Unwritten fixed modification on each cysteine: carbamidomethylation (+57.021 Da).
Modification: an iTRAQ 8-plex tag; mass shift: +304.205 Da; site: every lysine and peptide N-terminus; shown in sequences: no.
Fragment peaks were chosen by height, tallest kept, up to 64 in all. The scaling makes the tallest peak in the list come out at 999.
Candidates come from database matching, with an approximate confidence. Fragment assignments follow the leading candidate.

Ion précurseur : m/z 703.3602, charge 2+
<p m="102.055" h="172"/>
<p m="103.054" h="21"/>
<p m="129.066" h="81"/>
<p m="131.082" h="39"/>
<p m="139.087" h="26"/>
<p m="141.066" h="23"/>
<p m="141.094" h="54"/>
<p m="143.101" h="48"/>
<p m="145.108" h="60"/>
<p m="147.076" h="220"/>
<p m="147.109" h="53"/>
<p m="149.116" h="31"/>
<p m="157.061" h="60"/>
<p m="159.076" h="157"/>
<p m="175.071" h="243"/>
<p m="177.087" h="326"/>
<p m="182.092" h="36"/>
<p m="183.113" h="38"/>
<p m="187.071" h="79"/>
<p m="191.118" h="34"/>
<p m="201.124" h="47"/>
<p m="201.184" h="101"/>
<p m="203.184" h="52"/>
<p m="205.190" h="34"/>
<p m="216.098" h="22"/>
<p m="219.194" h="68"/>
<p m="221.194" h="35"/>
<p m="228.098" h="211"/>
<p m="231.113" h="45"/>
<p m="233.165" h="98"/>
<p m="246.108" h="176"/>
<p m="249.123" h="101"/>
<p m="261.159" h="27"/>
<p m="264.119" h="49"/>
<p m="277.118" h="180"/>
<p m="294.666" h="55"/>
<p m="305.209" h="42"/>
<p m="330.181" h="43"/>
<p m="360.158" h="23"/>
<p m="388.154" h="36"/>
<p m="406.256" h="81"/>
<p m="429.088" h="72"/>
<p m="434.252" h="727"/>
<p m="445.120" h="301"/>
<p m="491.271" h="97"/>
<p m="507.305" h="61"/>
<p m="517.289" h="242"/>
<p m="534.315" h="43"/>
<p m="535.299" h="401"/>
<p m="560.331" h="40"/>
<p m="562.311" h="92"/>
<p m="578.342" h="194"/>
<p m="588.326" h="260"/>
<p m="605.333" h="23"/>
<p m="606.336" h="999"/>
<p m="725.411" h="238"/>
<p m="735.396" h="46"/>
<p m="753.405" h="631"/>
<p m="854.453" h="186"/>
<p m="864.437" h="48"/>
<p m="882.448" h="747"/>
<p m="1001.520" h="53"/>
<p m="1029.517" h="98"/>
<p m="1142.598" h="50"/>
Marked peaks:
102.06,Imm-E
147.08,internal SS-CO
157.06,internal SS-H2O
159.08,y2-H2O
175.07,internal SS
177.09,y2
183.11,internal LS-H2O
201.12,internal LS
233.17,internal FL-CO
246.11,y3-H2O
249.12,internal FE-CO
261.16,internal FL
264.12,y3
277.12,internal FE
305.21,tag ion
406.26,a1
434.25,b1
507.31,a2
517.29,b2-H2O
535.30,b2
578.34,a3
588.33,b3-H2O
606.34,b3
725.41,a4
735.40,b4-H2O
753.41,b4
854.45,a5
864.44,b5-H2O
882.45,b5
1001.52,a6
1029.52,b6
1142.60,b7
Proposed peptides:
1) ETAFEFLSSA - 99%
Elemental formula: C57[13C]7H96N13[15N]O21; Monoisotopic mass: 1404.7080 Da; Share of listed intensity explained: 78%; Cleavages seen: 8 of 9; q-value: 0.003; Protein: Malate dehydrogenase, cytoplasmic (Mdh1, O88989); Residues: 325-334; Order not fixed by the main ion series: S9-A10

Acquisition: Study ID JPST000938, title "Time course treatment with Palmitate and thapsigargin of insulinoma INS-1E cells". organism=Rattus rattus. Recorded for this sample: material: INS-1E insulinoma cells; strain: INS-1E. Digestion: trypsin. Fragmentation: HCD; instrument: LTQ Orbitrap Velos.